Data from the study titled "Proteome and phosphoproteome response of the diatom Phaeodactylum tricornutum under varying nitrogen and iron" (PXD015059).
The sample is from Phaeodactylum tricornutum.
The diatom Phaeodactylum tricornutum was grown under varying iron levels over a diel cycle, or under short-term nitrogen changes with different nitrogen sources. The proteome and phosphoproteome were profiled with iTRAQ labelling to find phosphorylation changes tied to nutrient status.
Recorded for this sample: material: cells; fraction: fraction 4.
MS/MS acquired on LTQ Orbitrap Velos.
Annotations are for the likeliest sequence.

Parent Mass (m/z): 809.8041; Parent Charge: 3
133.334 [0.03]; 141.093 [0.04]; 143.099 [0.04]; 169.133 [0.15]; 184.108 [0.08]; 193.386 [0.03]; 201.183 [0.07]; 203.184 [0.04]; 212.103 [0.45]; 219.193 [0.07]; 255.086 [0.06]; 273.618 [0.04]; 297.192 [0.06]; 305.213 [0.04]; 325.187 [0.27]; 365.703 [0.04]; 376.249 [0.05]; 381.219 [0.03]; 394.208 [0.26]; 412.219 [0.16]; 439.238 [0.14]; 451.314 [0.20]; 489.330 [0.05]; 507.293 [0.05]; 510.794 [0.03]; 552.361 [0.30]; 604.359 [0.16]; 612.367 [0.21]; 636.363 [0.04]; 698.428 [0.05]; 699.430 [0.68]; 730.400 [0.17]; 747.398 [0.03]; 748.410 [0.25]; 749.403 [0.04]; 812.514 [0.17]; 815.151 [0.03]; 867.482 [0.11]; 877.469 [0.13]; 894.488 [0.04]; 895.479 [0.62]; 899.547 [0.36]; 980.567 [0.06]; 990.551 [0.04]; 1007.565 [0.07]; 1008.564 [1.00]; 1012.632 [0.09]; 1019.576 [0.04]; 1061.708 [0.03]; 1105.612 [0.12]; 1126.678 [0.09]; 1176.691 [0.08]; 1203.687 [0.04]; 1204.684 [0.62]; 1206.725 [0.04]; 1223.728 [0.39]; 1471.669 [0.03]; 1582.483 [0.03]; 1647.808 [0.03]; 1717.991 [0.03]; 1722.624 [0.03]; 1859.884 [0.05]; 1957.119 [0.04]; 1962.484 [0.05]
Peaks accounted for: 184.108 (internal PN-CO) | 212.103 (internal PN) | 305.213 (intact tag) | 325.187 (internal PNL) | 376.249 (b1) | 412.219 (internal PNLS) | 451.314 (y1) | 489.330 (b2) | 552.361 (y2) | 604.359 (b3) | 612.367 (y8++) | 699.430 (y3) | 730.400 (b5-H2O) | 748.410 (b5) | 749.403 (b5 isotope) | 812.514 (y4) | 867.482 (a6) | 877.469 (b6-H2O) | 895.479 (b6) | 899.547 (y5) | 980.567 (a7) | 990.551 (b7-H2O) | 1008.564 (b7) | 1012.632 (y6) | 1105.612 (b8) | 1126.678 (y7) | 1176.691 (a9) | 1204.684 (b9) | 1223.728 (y8)
Candidate peptides: {"[+304.2054]-ALDGSFLPVPNLSIFTK[+304.2054]": 0.99}
Modified residues: an iTRAQ 8-plex tag on the N-terminus and an iTRAQ 8-plex tag on K17; Precursor error: -5.3 ppm; Backbone bonds with an ion: 15 of 16; Neutral mass: 2426.390 Da